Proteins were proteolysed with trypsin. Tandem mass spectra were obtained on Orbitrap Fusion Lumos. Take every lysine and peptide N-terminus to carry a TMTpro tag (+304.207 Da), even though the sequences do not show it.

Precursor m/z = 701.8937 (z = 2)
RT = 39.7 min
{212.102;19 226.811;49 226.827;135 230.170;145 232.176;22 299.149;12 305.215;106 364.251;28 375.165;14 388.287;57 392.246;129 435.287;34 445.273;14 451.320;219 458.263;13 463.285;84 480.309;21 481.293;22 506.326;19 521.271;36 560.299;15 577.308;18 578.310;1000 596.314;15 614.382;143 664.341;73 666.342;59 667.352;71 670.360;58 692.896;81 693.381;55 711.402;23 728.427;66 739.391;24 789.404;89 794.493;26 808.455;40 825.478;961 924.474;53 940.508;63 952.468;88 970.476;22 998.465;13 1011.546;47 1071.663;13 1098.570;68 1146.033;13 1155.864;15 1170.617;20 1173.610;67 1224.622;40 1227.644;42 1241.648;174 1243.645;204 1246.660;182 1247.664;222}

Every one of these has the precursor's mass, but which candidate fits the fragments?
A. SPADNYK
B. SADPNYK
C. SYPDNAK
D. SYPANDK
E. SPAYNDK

B.

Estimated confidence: very high, 99%
Marked peaks: {"451.320": "y1", "614.382": "y2", "728.427": "y3", "825.478": "y4", "940.508": "y5", "1011.546": "y6", "392.246": "b1", "463.285": "b2", "578.310": "b3", "789.404": "b5", "952.468": "b6", "711.402": "y3-NH3", "808.455": "y4-NH3", "445.273": "b2-H2O", "560.299": "b3-H2O", "364.251": "a1", "435.287": "a2", "924.474": "a6", "692.896": "precursor-H2O++", "693.381": "precursor-NH3++", "212.102": "internal PN", "375.165": "internal PNY", "305.215": "cleaved tag"}